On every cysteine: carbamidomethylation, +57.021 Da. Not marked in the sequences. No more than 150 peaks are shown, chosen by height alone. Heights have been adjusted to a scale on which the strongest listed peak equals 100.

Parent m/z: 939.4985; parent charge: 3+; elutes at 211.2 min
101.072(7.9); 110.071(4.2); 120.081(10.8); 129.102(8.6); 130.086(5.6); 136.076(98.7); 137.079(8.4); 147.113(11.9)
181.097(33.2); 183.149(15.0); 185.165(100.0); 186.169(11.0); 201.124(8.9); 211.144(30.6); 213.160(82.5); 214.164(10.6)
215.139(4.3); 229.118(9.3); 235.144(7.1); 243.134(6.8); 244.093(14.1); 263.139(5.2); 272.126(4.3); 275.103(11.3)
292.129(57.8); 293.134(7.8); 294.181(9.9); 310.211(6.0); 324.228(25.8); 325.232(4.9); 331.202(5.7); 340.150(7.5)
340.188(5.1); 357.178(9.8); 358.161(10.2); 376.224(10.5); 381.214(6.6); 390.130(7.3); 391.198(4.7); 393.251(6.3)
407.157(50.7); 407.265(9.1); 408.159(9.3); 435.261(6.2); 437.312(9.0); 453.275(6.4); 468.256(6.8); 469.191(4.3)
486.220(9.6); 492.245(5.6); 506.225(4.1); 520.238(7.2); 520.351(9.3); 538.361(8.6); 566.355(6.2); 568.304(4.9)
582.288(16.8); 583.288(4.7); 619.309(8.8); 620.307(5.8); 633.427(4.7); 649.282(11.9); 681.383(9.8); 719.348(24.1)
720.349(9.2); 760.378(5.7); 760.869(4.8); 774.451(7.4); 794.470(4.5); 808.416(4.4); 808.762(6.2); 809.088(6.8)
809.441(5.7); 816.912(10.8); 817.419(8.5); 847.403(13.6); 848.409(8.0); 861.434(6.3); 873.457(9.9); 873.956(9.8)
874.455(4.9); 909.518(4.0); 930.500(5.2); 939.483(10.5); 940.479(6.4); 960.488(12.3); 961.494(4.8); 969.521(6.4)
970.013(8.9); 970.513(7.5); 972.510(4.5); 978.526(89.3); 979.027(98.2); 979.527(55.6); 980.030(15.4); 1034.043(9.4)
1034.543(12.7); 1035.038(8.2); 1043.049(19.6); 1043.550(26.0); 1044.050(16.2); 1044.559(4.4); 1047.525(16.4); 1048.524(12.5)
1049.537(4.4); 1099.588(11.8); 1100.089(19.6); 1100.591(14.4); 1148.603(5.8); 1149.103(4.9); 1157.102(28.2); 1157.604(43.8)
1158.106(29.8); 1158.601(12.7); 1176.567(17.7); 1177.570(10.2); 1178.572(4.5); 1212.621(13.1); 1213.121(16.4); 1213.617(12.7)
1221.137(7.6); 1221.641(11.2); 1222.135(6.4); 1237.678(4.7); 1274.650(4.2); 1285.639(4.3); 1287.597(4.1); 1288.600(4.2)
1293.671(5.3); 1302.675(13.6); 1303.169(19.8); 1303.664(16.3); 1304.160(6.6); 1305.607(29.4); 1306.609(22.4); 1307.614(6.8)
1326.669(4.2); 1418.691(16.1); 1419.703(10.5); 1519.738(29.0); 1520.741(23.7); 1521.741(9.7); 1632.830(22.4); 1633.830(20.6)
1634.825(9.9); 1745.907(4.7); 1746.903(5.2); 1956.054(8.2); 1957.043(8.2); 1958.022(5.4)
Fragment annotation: 147.113 -> y1 | 294.181 -> y2 | 381.214 -> y3 | 582.288 -> y5 | 719.348 -> y6 | 847.403 -> y7 | 960.488 -> y8 | 1047.525 -> y9 | 1176.567 -> y10 | 1305.607 -> y11 | 1418.691 -> y12 | 1519.738 -> y13 | 760.378 -> y13 2+ | 1632.830 -> y14 | 816.912 -> y14 2+ | 1745.907 -> y15 | 873.457 -> y15 2+ | 1956.054 -> y17 | 978.526 -> y17 2+ | 1043.049 -> y18 2+ | 1099.588 -> y19 2+ | 1157.102 -> y20 2+ | 1221.137 -> y21 2+ | 1302.675 -> y22 2+ | 213.160 -> b2 | 376.224 -> b3 | 619.309 -> b5 | 861.434 -> b7 | 129.102 -> y1-H2O | 130.086 -> y1-NH3 | 1287.597 -> y11-H2O | 969.521 -> y17-H2O 2+ | 970.013 -> y17-NH3 2+ | 1034.043 -> y18-H2O 2+ | 1212.621 -> y21-NH3 2+ | 1293.671 -> y22-H2O 2+ | 185.165 -> a2 | 183.149 -> internal-PL-CO | 201.124 -> internal-SI | 211.144 -> internal-PL | 215.139 -> internal-LT | 229.118 -> internal-DL | 235.144 -> internal-VY-CO | 243.134 -> internal-LE | 244.093 -> internal-QD | 263.139 -> internal-VY | 292.129 -> internal-YQ | 324.228 -> internal-PLI | 340.150 -> internal-DLE-H2O | 340.188 -> internal-LEP | 357.178 -> internal-QDL | 358.161 -> internal-DLE | 391.198 -> internal-VYQ | 407.157 -> internal-YQD | 437.312 -> internal-PLIL | 486.220 -> internal-QDLE | 506.225 -> internal-VYQD | 520.238 -> internal-YQDL | 538.361 -> internal-PLILT | 101.072 -> Imm-Q | 110.071 -> Imm-H | 120.081 -> Imm-F | 136.076 -> Imm-Y | 137.079 -> Imm-Y isotope | 186.169 -> a2 isotope | 214.164 -> b2 isotope | 293.134 -> internal-YQ isotope | 325.232 -> internal-PLI isotope | 408.159 -> internal-YQD isotope | 583.288 -> y5 isotope | 620.307 -> b5 isotope | 720.349 -> y6 isotope | 817.419 -> y14 2+ isotope | 848.409 -> y7 isotope | 873.956 -> y15 2+ isotope | 874.455 -> y15 2+ 2nd isotope | 961.494 -> y8 isotope | 970.513 -> y17-NH3 2+ isotope | 979.027 -> y17 2+ isotope | 979.527 -> y17 2+ 2nd isotope | 980.030 -> y17 2+ 3rd isotope | 1034.543 -> y18-H2O 2+ isotope | 1035.038 -> y18-H2O 2+ 2nd isotope | 1043.550 -> y18 2+ isotope | 1044.050 -> y18 2+ 2nd isotope | 1044.559 -> y18 2+ 3rd isotope | 1048.524 -> y9 isotope | 1100.089 -> y19 2+ isotope | 1100.591 -> y19 2+ 2nd isotope | 1157.604 -> y20 2+ isotope | 1158.106 -> y20 2+ 2nd isotope | 1158.601 -> y20 2+ 3rd isotope | 1177.570 -> y10 isotope | 1178.572 -> y10 2nd isotope | 1213.121 -> y21-NH3 2+ isotope | 1213.617 -> y21-NH3 2+ 2nd isotope | 1221.641 -> y21 2+ isotope | 1222.135 -> y21 2+ 2nd isotope | 1288.600 -> y11-H2O isotope | 1303.169 -> y22 2+ isotope | 1303.664 -> y22 2+ 2nd isotope | 1304.160 -> y22 2+ 3rd isotope | 1306.609 -> y11 isotope | 1307.614 -> y11 2nd isotope | 1419.703 -> y12 isotope | 1520.741 -> y13 isotope | 1521.741 -> y13 2nd isotope | 1633.830 -> y14 isotope | 1634.825 -> y14 2nd isotope | 1746.903 -> y15 isotope | 1957.043 -> y17 isotope
ID: IVYQDLEPLILTIEESIQHNSSFK (confidence 0.99)
Elemental formula: C128H202N30O41
Monoisotopic mass: 2815.4644 Da
Precursor mass error: +3.3 ppm
Precursor neutral mass: 2815.474 Da
Stretches of unproven order: I1-V2, P8-L9, N20-S21

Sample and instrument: Organism of origin: Homo sapiens. Recorded for this sample: method: Q Exactive, LC-MS/MS. Proteolytic enzyme: trypsin. The spectra were recorded with HCD fragmentation.